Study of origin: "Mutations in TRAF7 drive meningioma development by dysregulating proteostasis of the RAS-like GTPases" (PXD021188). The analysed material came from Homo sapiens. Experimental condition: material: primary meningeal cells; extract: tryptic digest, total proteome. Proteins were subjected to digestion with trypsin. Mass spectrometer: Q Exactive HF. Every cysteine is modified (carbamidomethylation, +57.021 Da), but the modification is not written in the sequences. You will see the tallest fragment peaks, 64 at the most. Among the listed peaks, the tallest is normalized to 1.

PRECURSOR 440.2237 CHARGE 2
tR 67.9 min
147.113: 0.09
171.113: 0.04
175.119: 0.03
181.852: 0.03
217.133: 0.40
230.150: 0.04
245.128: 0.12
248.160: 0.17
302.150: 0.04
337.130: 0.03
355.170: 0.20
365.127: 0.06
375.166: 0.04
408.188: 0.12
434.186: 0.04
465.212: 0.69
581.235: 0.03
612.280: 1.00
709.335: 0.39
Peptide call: GLPFGCTK
P(correct): 0.99
Precursor mass error: +0.9 ppm
From protein: Heterogeneous nuclear ribonucleoprotein F (HNRNPF, P52597)
Position in protein: 117-124
Precursor neutral mass: 878.433 Da
Residues the ladder does not order: G1-L2
Peak annotations:
147.113  y1
171.113  b2
217.133  internal PF-CO
230.150  y2-H2O
245.128  internal PF
248.160  y2
302.150  internal PFG
355.170  y6 2+
365.127  internal FGC
408.188  y3
465.212  y4
612.280  y5
709.335  y6